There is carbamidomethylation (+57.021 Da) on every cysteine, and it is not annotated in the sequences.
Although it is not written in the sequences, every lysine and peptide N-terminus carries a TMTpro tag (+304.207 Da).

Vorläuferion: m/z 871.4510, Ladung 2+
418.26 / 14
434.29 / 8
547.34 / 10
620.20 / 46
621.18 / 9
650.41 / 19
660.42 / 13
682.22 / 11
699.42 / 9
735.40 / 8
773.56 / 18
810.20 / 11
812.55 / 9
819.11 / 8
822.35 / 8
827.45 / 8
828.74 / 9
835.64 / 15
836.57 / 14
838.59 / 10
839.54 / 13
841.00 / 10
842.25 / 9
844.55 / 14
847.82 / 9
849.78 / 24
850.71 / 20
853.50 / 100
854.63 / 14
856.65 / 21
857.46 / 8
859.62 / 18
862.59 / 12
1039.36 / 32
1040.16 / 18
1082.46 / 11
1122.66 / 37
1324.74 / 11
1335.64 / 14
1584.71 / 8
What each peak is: 418.26 y3; 434.29 b1; 547.34 b2; 620.20 y5; 621.18 y5 isotope; 660.42 b3; 735.40 y6; 773.56 b4; 822.35 y7; 862.59 precursor-H2O++; 1082.46 y9; 1122.66 b7; 1324.74 b9
Candidate: ELILFSN(deam)SDNER (99%)
PTMs: deamidation on N7; Theoretical neutral mass: 1740.8855 Da; Share of listed intensity explained: 31%; Bonds covered: 8 of 11; Precursor neutral mass: 1740.887 Da

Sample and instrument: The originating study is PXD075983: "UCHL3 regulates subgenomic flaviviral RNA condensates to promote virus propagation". The sample is from Homo sapiens. Recorded for this sample: strain: HEK293; material: streptavidin pulldown of cell lysate; extract: biotinylated proteins (BASU proximity labelling, streptavidin enrichment); mixed conditions: ZIKV sfRNA-BoxB or control RNA motif, Zika virus or mock infection. The sample was digested using trypsin. Run on Q Exactive HF, fragmented with CID. Low-resolution MS/MS; allow 0.5 m/z on fragment masses.